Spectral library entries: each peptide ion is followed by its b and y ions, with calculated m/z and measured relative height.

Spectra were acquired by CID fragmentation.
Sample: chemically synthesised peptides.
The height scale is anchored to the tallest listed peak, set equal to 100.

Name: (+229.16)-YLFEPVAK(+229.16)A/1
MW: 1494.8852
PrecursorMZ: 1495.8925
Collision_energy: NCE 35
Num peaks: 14
447.313 3 y2+
506.318 7 b2+
518.350 8 y3+
617.418 1 y4+
653.386 12 b3+
714.471 57 y5+
782.429 44 b4+
843.514 12 y6+
879.481 13 b5+
978.550 26 b6+
990.582 16 y7+
1049.587 23 b7+
1103.666 18 y8+
1406.845 100 b8+

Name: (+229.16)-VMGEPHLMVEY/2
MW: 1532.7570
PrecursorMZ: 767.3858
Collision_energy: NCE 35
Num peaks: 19
329.239 1 b1+
410.192 1 y3+
440.731 50 b6++
460.279 1 b2+
497.273 70 b7++
517.301 1 b3+
541.233 2 y4+
562.793 75 b8++
603.270 1 y10++
612.328 75 b9++
646.343 41 b4+
654.317 2 y5+
676.849 100 b10++
743.396 5 b5+
880.455 12 b6+
888.428 17 y7+
993.539 12 b7+
1124.579 3 b8+
1205.533 1 y10+

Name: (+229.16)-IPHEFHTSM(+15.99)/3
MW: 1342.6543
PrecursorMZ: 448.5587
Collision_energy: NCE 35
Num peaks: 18
166.053 24 y1+
253.085 15 y2+
289.187 36 b3++
343.254 16 b1+
354.133 34 y3+
384.155 4 y6++
427.242 100 b5++
440.307 16 b2+
491.192 1 y4+
495.772 44 b6++
501.211 2 y8++
546.295 37 b7++
577.366 7 b3+
589.811 62 b8++
638.260 12 y5+
706.409 4 b4+
767.303 19 y6+
853.477 7 b5+

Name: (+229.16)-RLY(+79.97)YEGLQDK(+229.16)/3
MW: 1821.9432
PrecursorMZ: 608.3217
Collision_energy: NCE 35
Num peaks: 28
193.639 3 b1++
246.155 1 y2++
250.181 3 b2++
310.184 8 y3++
366.726 3 y4++
371.696 11 b3++
376.276 82 y1+
386.271 5 b1+
395.237 1 y5++
453.228 18 b4++
491.303 82 y2+
499.355 2 b2+
517.749 39 b5++
541.290 1 y7++
546.260 50 b6++
602.802 14 b7++
619.361 64 y3+
666.831 100 b8++
724.345 77 b9++
732.445 7 y4+
742.385 4 b3+
789.467 29 y5+
905.448 6 b4+
918.509 3 y6+
1034.491 10 b5+
1081.573 1 y7+
1091.512 18 b6+
1204.596 10 b7+

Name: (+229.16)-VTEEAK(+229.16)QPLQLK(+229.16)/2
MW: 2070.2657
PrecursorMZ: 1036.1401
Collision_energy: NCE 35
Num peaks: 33
329.239 5 b1+
376.276 27 y1+
430.286 6 b2+
489.360 21 y2+
558.837 4 b6++
559.329 11 b3+
617.418 16 y3+
622.866 14 b7++
656.939 4 y7++
671.393 2 b8++
688.371 26 b4+
692.458 18 y8++
727.935 13 b9++
730.502 11 y4+
756.979 11 y9++
759.409 11 b5+
791.964 28 b10++
821.501 6 y10++
827.555 100 y5+
848.506 17 b11++
872.024 25 y11++
955.614 19 y6+
1116.667 36 b6+
1244.725 78 b7+
1312.872 12 y7+
1341.778 2 b8+
1383.909 17 y8+
1454.862 11 b9+
1512.951 11 y9+
1582.921 18 b10+
1641.994 4 y10+
1696.005 18 b11+
1743.042 11 y11+

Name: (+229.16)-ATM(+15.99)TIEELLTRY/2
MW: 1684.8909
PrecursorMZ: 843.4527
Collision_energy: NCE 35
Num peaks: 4
665.398 100 y5+
752.916 100 b11++
794.441 100 y6+
1021.507 50 b7+

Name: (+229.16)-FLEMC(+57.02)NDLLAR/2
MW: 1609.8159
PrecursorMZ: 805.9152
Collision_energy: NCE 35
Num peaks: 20
246.156 2 y2+
359.240 3 y3+
377.239 34 b1+
472.324 92 y4+
490.323 25 b2+
561.258 2 y9++
587.351 8 y5+
619.365 60 b3+
701.394 7 y6+
750.406 25 b4+
861.425 17 y7+
910.436 11 b5+
992.465 48 y8+
1024.479 6 b6+
1121.508 31 y9+
1139.506 100 b7+
1234.592 37 y10+
1252.590 18 b8+
1365.674 12 b9+
1436.712 14 b10+